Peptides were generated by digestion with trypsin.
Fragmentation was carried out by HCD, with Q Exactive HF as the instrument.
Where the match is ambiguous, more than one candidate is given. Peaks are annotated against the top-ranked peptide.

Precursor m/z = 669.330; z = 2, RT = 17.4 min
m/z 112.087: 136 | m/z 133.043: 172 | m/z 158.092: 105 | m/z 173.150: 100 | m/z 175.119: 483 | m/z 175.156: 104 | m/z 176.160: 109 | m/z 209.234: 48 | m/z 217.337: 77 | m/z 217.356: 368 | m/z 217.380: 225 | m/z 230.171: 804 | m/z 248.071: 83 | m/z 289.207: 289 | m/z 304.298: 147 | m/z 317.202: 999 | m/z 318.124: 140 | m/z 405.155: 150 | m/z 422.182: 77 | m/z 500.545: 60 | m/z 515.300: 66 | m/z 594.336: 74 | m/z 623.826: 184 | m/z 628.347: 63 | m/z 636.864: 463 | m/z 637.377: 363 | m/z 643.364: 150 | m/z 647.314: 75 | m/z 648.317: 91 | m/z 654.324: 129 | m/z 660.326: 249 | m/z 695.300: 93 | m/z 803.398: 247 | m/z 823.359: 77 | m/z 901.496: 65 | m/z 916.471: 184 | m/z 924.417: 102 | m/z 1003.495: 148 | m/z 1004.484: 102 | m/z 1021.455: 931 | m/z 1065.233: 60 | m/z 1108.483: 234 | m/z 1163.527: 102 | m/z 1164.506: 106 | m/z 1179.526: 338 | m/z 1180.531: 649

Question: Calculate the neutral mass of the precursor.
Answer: Subtract 1.00728 from the m/z and multiply the result by 2: 1336.645 Da.

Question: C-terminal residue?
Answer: It is arginine (R).

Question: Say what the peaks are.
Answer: 175.12 [y1 +R] | 422.18 [y3 +SC(cam)] | 695.30 [y5 +C(cam)L] | 823.36 [y6 +Q] | 924.42 [y7 +T] | 1021.46 [y8 +P] | 317.20 [b1 +(tmt)-S] | 515.30 [b3 +PT] | 643.36 [b4 +Q] | 803.40 [b5 +C(cam)] | 916.47 [b6 +L] | 1003.50 [b7 +S] | 1163.53 [b8 +C(cam)] | 158.09 [y1-NH3] | 318.12 [y2-NH3] | 405.16 [y3-NH3] | 289.21 [a1] | 660.33 [parent-H2O 2+] | 248.07 [SC(cam) internal] | 112.09 [imm(R-NH3)] | 133.04 [imm(C(cam))] | 230.17 [tag ion]

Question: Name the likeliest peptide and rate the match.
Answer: (tmt)-SPTQC(cam)LSC(cam)R (confidence 99%)